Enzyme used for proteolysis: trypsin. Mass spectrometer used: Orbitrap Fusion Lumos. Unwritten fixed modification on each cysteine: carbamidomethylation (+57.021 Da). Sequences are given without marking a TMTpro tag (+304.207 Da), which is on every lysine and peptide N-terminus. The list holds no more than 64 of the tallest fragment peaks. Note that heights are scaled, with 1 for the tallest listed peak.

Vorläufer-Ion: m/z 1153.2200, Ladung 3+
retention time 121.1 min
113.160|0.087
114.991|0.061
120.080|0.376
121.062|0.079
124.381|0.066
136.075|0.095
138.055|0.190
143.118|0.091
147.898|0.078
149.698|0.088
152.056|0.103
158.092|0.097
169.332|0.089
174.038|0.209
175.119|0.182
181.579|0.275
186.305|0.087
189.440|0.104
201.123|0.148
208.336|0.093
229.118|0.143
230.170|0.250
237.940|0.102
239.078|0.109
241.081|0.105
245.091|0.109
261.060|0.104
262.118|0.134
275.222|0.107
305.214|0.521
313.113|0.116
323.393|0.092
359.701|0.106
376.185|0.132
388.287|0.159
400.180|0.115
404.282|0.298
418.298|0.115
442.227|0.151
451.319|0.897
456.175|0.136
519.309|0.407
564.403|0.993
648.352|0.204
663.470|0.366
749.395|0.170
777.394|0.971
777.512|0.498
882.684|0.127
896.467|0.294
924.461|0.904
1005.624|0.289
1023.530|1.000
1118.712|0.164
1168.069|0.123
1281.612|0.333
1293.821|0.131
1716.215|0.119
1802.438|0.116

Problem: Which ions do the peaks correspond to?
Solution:
ion	m/z
imm. F	120.080
internal-VE-CO	201.123
internal-VE	229.118
internal-NF	262.118
cleaved tag	305.214
internal-EFV	376.185
b1	404.282
internal-DLNV	442.227
y1	451.319
b2	519.309
y2	564.403
b3	648.352
y3	663.470
a4	749.395
b4	777.394
y4	777.512
a5	896.467
b5	924.461
y6	1005.624
b6	1023.530
y7	1118.712
b8	1281.612

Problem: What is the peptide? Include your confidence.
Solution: VDEEFVEEET[+79.9663]DNEENFIDLNVLK
Match probability: 0.99
Close rivals: nothing close

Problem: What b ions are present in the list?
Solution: b1, b2, b3, b4, b5, b6 and b8.